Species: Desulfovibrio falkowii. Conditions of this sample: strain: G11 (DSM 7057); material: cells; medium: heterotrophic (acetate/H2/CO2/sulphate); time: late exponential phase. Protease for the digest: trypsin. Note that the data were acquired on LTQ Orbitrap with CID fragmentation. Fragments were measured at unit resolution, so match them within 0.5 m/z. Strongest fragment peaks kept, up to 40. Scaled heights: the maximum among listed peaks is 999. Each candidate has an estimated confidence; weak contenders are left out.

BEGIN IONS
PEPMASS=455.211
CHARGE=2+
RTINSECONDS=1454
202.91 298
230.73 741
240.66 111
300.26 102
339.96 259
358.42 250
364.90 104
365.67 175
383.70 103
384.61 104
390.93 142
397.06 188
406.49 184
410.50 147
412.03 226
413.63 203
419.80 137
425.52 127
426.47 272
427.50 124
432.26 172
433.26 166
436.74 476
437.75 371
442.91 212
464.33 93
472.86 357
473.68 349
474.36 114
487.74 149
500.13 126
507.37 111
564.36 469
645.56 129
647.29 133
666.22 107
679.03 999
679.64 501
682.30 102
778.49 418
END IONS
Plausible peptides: {"MVDPEYR": "high"}
PTMs: none | Calculated mass: 908.4062 Da | Explained intensity: 25% | Cleavages seen: 4 of 6 | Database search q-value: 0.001 | Protein's organism: Desulfovibrio falkowii | Residues the ladder does not order: E5-R7
Annotation:
a2 202.91
b4 442.91
y4 564.36
y5 679.03
y6 778.49